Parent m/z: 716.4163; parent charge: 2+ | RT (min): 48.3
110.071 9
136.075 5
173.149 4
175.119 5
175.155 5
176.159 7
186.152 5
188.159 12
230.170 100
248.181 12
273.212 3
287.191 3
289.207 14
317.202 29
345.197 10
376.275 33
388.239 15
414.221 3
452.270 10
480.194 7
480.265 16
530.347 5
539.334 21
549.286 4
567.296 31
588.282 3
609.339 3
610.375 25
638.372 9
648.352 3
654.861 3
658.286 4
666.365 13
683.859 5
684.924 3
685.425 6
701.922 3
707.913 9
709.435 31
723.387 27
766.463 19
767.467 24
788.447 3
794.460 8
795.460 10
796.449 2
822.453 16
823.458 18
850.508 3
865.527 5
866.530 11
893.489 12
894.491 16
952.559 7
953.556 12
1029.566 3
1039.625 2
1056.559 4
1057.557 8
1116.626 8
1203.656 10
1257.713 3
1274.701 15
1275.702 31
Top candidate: [TMT6plex]-SYSVGVAYK[TMT6plex]
Confidence in the match: firm
Next best: none found
Chemical formula: C61[13C]8H108N12[15N]2O18
Monoisotopic mass: 1430.8175 Da
Matched intensity: 54%
Measured neutral mass: 1430.818 Da
Order not shown by the fragments: none
Peaks accounted for:
110.071 9 n/a
136.075 5 immonium Y
173.149 4 n/a
175.119 5 n/a
175.155 5 n/a
176.159 7 n/a
186.152 5 n/a
188.159 12 n/a
230.170 100 intact tag
248.181 12 n/a
273.212 3 n/a
287.191 3 n/a
289.207 14 a1+
317.202 29 b1+
345.197 10 n/a
376.275 33 y1+
388.239 15 n/a
414.221 3 n/a
452.270 10 a2+
480.194 7 n/a
480.265 16 b2+
530.347 5 n/a
539.334 21 y2+
549.286 4 b3-H2O+
567.296 31 b3+
588.282 3 n/a
609.339 3 n/a
610.375 25 y3+
638.372 9 a4+
648.352 3 b4-H2O+
654.861 3 n/a
658.286 4 n/a
666.365 13 b4+
683.859 5 n/a
684.924 3 n/a
685.425 6 n/a
701.922 3 n/a
707.913 9 n/a
709.435 31 n/a
723.387 27 b5+
766.463 19 y5+
767.467 24 n/a
788.447 3 n/a
794.460 8 a6+
795.460 10 n/a
796.449 2 n/a
822.453 16 b6+
823.458 18 n/a
850.508 3 n/a
865.527 5 y6+
866.530 11 n/a
893.489 12 b7+
894.491 16 n/a
952.559 7 y7+
953.556 12 n/a
1029.566 3 n/a
1039.625 2 n/a
1056.559 4 b8+
1057.557 8 n/a
1116.626 8 n/a
1203.656 10 n/a
1257.713 3 n/a
1274.701 15 n/a
1275.702 31 n/a

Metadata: Organisms in this study: Homo sapiens and Mus musculus. Recorded for this sample: method: TMT isobaric labelling, high pH reversed-phase fractionation, nanoLC-MS/MS DDA; fraction: fraction 3. Protease: trypsin. The peptide ions were fragmented by HCD.